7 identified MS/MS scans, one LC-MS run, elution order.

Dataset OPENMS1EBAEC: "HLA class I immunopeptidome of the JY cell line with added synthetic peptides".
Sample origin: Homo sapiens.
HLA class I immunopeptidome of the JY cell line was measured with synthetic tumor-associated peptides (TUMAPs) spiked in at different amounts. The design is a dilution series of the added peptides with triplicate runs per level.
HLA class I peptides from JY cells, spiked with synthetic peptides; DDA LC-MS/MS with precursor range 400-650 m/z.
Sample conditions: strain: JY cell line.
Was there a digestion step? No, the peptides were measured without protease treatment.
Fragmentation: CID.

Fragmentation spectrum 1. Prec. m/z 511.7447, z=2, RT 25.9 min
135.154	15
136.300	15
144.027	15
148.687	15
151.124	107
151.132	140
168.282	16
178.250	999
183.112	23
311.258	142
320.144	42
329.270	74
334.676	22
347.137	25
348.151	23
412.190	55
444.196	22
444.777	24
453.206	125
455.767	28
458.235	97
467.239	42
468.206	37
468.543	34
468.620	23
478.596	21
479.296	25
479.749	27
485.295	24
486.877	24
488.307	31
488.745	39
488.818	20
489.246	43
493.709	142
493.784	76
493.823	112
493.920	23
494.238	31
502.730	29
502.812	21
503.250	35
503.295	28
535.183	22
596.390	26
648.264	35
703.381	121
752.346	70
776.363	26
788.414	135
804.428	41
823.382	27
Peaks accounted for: 444.196 [b8-H2O 2+] | 453.206 [b8 2+] | 479.749 [precursor-CH4SO 2+] | 488.307 [y4] | 535.183 [b5] | 648.264 [b6] | 776.363 [b7] | 788.414 [y7]
Best match: SM(ox)ANDLKEV, 90%
Elemental formula: C41H71N11O17S | Cleavages seen: 5 of 8 | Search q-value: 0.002 | Protein match: Dehydrogenase/reductase SDR family member 7 (DHRS7, Q9Y394) | Taxon: Homo sapiens | Observed mass: 1021.475 Da

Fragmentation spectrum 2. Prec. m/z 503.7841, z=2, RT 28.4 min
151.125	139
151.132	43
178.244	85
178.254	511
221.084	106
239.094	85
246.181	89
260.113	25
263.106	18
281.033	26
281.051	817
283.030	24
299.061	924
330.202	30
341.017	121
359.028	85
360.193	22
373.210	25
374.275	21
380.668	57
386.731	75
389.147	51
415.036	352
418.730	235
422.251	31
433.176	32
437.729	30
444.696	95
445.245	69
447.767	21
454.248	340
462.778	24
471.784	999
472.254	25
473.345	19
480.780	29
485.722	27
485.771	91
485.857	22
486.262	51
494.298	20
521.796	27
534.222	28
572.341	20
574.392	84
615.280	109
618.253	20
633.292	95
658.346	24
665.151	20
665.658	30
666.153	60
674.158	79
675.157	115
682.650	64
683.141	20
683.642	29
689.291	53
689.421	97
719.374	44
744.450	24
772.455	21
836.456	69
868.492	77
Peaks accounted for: 246.181 [y2] | 374.275 [y3] | 386.731 [y7-CH4SO 2+] | 418.730 [y7 2+] | 433.176 [b4] | 445.245 [b8 2+] | 471.784 [precursor-CH4SO 2+] | 473.345 [y4] | 534.222 [b5] | 574.392 [y5] | 615.280 [b6-H2O] | 633.292 [b6] | 689.421 [y6] | 772.455 [y7-CH4SO] | 836.456 [y7]
Best match: GLM(ox)DTVKKV, 90%
Elemental formula: C43H79N11O14S | Cleavages seen: 7 of 8 | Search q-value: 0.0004 | Protein match: Glucocorticoid modulatory element-binding protein 1 (GMEB1, Q9Y692) | Taxon: Homo sapiens | Observed mass: 1005.554 Da

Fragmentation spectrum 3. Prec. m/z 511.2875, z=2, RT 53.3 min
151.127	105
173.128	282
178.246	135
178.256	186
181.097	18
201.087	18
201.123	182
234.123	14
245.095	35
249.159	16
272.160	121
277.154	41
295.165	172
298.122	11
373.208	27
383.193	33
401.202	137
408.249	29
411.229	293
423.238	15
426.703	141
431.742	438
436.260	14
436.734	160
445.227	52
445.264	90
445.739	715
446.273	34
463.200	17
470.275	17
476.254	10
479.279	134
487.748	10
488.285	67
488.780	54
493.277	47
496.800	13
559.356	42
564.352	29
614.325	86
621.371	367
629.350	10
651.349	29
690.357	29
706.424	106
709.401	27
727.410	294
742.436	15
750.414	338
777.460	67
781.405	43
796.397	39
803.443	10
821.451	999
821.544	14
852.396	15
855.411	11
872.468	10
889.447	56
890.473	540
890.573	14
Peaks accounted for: 173.128 [a2] | 201.087 [internal-AE] | 201.123 [b2] | 272.160 [b3] | 277.154 [y2-H2O] | 295.165 [y2] | 373.208 [a4] | 383.193 [b4-H2O] | 401.202 [b4] | 408.249 [y3] | 411.229 [y7 2+] | 436.734 [b8-H2O 2+] | 445.739 [b8 2+] | 564.352 [y4] | 614.325 [b6] | 621.371 [y5] | 709.401 [b7-H2O] | 727.410 [b7] | 750.414 [y6] | 803.443 [y7-H2O] | 821.451 [y7] | 872.468 [b8-H2O] | 890.473 [b8]
Best match: SLAEGRLYL, 99%
Elemental formula: C46H76N12O14 | Cleavages seen: 7 of 8 | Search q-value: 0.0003 | Protein match: LisH domain-containing protein ARMC9 (ARMC9, Q7Z3E5) | Taxon: Homo sapiens | Observed mass: 1020.560 Da

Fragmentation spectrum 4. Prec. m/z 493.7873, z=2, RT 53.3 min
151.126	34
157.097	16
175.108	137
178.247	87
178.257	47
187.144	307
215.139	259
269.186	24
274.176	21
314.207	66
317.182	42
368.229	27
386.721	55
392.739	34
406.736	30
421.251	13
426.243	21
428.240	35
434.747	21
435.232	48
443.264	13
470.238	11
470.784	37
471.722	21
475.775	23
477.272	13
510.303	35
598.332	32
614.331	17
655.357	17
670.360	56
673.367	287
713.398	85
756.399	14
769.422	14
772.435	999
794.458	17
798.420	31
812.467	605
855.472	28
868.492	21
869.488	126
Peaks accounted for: 157.097 [y2-H2O] | 175.108 [y2] | 187.144 [a2] | 215.139 [b2] | 274.176 [y3] | 314.207 [b3] | 386.721 [y7 2+] | 406.736 [b7 2+] | 426.243 [b8-H2O 2+] | 443.264 [y8 2+] | 477.272 [b4] | 510.303 [y5] | 614.331 [b5] | 673.367 [y6] | 713.398 [b6] | 772.435 [y7] | 794.458 [b7-H2O] | 812.467 [b7] | 869.488 [b8]
Best match: TLVYHVVGV, 99%
Elemental formula: C47H75N11O12 | Cleavages seen: 8 of 8 | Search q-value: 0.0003 | Protein match: Splicing factor 3B subunit 3 (SF3B3, Q15393) | Taxon: Homo sapiens | Observed mass: 985.560 Da

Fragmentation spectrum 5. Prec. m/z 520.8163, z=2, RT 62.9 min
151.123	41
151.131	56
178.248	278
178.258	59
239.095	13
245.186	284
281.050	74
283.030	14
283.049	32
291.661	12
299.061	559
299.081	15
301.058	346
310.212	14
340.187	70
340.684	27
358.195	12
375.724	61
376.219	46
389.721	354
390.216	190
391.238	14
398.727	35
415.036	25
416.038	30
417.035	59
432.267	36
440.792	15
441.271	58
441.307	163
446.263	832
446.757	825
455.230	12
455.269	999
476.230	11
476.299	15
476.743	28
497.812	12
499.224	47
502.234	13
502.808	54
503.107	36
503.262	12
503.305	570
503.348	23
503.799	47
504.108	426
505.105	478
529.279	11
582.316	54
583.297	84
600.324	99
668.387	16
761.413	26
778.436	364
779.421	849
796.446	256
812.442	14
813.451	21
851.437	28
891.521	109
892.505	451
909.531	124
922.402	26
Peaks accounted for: 245.186 [y2] | 291.661 [b5-H2O 2+] | 310.212 [internal-PVL] | 340.187 [b6-H2O 2+] | 389.721 [b7-H2O 2+] | 390.216 [b7-NH3 2+] | 398.727 [b7 2+] | 441.307 [y4] | 446.263 [b8-H2O 2+] | 446.757 [b8-NH3 2+] | 455.269 [b8 2+] | 582.316 [b5-H2O] | 583.297 [b5-NH3] | 600.324 [b5] | 668.387 [internal-PRFAPV] | 778.436 [b7-H2O] | 779.421 [b7-NH3] | 796.446 [b7] | 891.521 [b8-H2O] | 892.505 [b8-NH3] | 909.531 [b8]
Best match: QPRFAPVLI, 95%
Elemental formula: C50H81N13O11 | Cleavages seen: 3 of 8 | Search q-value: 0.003 | Protein match: U3 small nucleolar RNA-associated protein 15 homolog (UTP15, Q8TED0) | Taxon: Homo sapiens | Observed mass: 1039.618 Da

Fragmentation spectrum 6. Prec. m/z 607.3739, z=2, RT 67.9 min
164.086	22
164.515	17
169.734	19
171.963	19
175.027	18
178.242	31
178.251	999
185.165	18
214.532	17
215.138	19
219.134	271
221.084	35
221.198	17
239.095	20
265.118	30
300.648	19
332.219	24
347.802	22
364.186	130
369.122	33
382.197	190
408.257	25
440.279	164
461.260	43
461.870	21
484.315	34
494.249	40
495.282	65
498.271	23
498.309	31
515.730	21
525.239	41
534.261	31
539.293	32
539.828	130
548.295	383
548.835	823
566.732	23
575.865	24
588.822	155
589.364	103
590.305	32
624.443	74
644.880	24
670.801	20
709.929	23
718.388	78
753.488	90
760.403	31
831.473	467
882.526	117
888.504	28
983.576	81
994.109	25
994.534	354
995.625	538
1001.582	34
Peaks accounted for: 185.165 [a2] | 219.134 [y2] | 332.219 [y3] | 461.260 [y4] | 498.309 [b9 2+] | 539.828 [b10-H2O 2+] | 548.835 [b10 2+] | 590.305 [y5] | 624.443 [b6] | 753.488 [b7] | 760.403 [y7] | 882.526 [b8] | 888.504 [y8] | 983.576 [y9-H2O] | 995.625 [b9] | 1001.582 [y9]
Best match: VIIKGLEEITV, 99%
Elemental formula: C56H100N12O17 | Cleavages seen: 8 of 10 | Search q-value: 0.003 | Protein match: Kinesin-like protein KIF11 (KIF11, P52732) | Taxon: Homo sapiens | Observed mass: 1212.733 Da

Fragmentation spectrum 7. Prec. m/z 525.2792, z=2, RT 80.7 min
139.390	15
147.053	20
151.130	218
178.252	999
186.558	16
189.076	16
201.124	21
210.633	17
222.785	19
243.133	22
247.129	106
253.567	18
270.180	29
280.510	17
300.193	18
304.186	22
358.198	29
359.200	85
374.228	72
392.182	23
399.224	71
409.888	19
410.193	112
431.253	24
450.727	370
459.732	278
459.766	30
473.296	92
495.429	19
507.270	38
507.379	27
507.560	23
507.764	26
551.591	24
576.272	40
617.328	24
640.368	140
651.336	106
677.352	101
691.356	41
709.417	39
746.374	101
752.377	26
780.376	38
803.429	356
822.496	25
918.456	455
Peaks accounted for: 247.129 [y2] | 270.180 [b3] | 392.182 [y3-H2O] | 399.224 [b4] | 410.193 [y3] | 640.368 [b6] | 651.336 [y5] | 780.376 [y6] | 803.429 [b7] | 918.456 [b8]
Best match: GLVEQLYDL, 99%
Elemental formula: C48H76N10O16 | Cleavages seen: 5 of 8 | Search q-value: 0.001 | Protein match: Nucleolar complex protein 2 homolog (NOC2L, Q9Y3T9) | Taxon: Homo sapiens | Observed mass: 1048.544 Da